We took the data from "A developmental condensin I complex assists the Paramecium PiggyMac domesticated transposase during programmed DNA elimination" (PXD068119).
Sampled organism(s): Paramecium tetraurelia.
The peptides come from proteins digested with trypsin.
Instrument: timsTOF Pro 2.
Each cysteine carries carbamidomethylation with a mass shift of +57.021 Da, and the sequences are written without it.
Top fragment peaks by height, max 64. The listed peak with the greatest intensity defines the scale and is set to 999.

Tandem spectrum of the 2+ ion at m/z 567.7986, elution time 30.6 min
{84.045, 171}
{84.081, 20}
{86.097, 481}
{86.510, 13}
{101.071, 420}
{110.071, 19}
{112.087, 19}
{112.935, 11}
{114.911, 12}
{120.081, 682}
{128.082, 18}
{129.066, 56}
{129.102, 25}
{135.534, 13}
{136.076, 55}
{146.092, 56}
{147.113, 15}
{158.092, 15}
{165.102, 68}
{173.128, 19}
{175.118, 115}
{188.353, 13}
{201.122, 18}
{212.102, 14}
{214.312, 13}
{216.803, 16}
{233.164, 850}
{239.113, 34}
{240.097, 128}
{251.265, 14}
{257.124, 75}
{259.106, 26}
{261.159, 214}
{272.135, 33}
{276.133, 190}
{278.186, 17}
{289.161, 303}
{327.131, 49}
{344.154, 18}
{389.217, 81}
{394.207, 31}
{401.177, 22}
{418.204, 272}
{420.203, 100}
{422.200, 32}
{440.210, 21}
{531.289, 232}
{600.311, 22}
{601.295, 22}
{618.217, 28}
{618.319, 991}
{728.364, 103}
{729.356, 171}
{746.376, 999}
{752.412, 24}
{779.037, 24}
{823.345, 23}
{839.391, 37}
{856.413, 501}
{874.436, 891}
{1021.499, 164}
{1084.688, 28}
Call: LFQQSIENR (0.99)
Modifications: none
Error: -0.2 ppm
Cleavages seen: 8 of 8
Measured neutral mass: 1133.583 Da
Order not fixed by the main ion series: none
Annotation: y6 746.376, y5 618.319, y7 874.436, a2 233.164, imm F 120.081, imm L/I 86.097, imm Q 101.071, y2 289.161, y3 418.204, y4 531.289, b2 261.159, FQ internal 276.133, y6-NH3 729.356, imm E-H2O 84.045, y8 1021.499, y1 175.118, y6-H2O 728.364, b3 389.217, QQ internal 257.124, y2-NH3 272.135, y5-NH3 601.295, y5-H2O 600.311, y3-NH3 401.177, SI-CO internal 173.128, imm R-NH3 112.087, SI internal 201.122, QQS internal 344.154, y1-NH3 158.092